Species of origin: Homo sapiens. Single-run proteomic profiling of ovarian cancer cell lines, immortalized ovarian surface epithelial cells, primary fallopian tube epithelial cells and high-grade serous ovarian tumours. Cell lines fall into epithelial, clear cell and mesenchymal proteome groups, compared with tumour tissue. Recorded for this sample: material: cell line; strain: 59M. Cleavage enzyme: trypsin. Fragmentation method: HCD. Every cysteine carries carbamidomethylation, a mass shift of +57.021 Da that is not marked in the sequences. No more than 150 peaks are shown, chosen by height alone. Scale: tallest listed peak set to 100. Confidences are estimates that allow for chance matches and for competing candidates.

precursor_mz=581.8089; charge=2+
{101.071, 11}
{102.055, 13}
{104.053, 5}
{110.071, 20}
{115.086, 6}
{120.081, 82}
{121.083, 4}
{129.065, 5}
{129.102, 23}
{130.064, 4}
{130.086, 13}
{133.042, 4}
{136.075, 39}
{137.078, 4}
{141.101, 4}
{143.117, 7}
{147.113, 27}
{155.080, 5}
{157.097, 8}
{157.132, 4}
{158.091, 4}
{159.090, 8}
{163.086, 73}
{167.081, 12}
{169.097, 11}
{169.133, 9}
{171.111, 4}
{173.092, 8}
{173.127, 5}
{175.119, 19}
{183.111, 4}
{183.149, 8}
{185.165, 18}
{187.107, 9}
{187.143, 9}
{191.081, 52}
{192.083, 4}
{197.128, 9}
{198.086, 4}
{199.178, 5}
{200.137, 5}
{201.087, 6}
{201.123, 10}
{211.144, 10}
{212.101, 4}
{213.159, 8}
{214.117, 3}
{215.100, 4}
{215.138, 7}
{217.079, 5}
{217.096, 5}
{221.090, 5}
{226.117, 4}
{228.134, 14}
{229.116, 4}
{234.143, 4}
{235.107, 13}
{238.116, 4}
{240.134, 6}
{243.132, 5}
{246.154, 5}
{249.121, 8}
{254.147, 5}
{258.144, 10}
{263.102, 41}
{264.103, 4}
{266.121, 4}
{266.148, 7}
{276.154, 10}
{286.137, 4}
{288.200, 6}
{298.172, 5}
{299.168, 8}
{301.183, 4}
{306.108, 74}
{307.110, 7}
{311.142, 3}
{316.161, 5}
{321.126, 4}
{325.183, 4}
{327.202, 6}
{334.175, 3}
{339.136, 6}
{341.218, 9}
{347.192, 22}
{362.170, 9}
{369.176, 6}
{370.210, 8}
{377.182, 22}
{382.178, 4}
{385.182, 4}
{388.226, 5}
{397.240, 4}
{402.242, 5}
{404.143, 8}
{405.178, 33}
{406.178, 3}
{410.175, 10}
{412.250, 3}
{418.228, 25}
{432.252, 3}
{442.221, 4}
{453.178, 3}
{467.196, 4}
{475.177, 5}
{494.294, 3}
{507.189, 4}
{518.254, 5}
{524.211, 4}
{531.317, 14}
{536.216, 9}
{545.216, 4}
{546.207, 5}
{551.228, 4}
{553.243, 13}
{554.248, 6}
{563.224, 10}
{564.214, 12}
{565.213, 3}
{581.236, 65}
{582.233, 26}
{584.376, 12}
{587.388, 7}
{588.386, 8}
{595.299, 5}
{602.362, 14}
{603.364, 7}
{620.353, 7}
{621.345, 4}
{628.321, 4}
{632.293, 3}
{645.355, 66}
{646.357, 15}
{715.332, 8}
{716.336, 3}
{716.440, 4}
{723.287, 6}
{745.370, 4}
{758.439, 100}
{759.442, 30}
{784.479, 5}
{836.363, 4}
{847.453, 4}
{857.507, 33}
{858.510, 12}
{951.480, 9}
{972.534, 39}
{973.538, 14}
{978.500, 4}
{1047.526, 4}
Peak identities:
E immonium 102.06
F immonium 120.08
F immonium M+1 121.08
y(1)-H2O 129.10
y(1)-NH3 130.09
y(1) 147.11
a(1) 163.09
int(AE-CO) 173.09
int(VI-CO) 185.17
int(DV-CO) 187.11
b(1) 191.08
b(1) M+1 192.08
int(IN-CO) 200.14
int(AE) 201.09
int(VI) 213.16
int(DV) 215.10
int(IN) 228.13
y(2)-H2O 258.14
y(2) 276.15
int(NLA) 299.17
b(2) 306.11
b(2) M+1 307.11
int(VIN) 327.20
int(INL) 341.22
y(3) 347.19
int(NLAA) 370.21
a(3) 377.18
b(3) 405.18
b(3) M+1 406.18
y(4) 418.23
b(4) 518.25
y(5) 531.32
y(6) 645.36
y(6) M+1 646.36
y(7) 758.44
y(7) M+1 759.44
y(8) 857.51
y(8) M+1 858.51
y(9) 972.53
y(9) M+1 973.54
Leading candidate: [Carbamyl]-FDVINLAAEK 0.99
Calculated mass: 1161.6030 Da
Precursor mass error: +0.2 ppm
Bond coverage: 9 of 9
Order not fixed by the main ion series: none